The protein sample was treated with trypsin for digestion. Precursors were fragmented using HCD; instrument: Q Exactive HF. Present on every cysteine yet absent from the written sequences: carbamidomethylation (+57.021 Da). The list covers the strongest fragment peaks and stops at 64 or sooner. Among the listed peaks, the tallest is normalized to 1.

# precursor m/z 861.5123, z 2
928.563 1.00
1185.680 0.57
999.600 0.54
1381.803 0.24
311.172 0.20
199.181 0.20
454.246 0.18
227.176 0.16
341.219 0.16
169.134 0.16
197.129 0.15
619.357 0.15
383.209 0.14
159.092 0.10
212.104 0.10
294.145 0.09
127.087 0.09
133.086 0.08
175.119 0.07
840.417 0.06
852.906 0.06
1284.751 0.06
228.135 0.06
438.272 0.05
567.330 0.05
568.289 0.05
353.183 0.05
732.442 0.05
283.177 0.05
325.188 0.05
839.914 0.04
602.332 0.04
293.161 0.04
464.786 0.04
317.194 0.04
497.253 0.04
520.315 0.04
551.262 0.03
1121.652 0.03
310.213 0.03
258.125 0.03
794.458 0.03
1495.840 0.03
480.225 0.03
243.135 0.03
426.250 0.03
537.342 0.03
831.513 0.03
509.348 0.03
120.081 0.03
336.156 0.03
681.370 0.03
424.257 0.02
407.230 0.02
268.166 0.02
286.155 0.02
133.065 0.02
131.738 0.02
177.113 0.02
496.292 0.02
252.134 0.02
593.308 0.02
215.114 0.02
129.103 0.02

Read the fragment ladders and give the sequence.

With m/z 861.5123 and charge 2+, the precursor has a neutral mass of 1721.010 Da.

y ladder (C-terminus first), start = water + proton (19.018):
y1 175.119: +156.101 = R
y ion 619.357: +444.238 = an unresolved gap
y ion 732.442: +113.085 = L/I
y ion 831.513: +99.071 = V
y ion 928.563: +97.050 = P
y ion 999.600: +71.037 = A
y ion 1185.680: +186.080 = W
y ion 1284.751: +99.071 = V
y ion 1381.803: +97.052 = P
y ion 1495.840: +114.037 = N
From the final y ion to the whole peptide (MH+): 226.18 = perhaps L/I + L/I

Beginning at a proton (1.007), read the b ions from the N-terminus:
b2 227.176: +226.169 = perhaps L/I + L/I
b3 341.219: +114.043 = N
b4 438.272: +97.053 = P
b5 537.342: +99.070 = V
b7 794.458: +257.116 = a gap, perhaps A + W, or E + Q

Together the steps give [226.169 Da]NPVWAPVL[444.238 Da]R, with each open stretch written as its mass. L stands for leucine or isoleucine, which have the same mass.

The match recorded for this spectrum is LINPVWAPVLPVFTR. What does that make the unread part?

226.169 Da is LI, whose residues add up to 226.168.
444.238 Da is PVFT, whose residues add up to 444.237.
The peptide's calculated mass is 1721.003 Da.

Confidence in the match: secure, 99%
Assigned peaks:
y8 928.563
y10 1185.680
y9 999.600
y12 1381.803
int(NPV) 311.172
a2 199.181
int(PVWA) 454.246
b2 227.176
b3 341.219
int(PV-CO) 169.134
int(PV) 197.129
y5 619.357
int(PVW) 383.209
W immonium 159.092
int(NP) 212.104
y1 175.119
y11 1284.751
int(IN) 228.135
b4 438.272
y6 732.442
int(INP) 325.188
y5-NH3 602.332
y8(2+) 464.786
int(NPVW) 497.253
b5-NH3 520.315
int(PVL) 310.213
int(WA) 258.125
b7 794.458
y13 1495.840
b5 537.342
y7 831.513
a5 509.348
F immonium 120.081
int(INPV) 424.257
int(APV) 268.166
int(VW) 286.155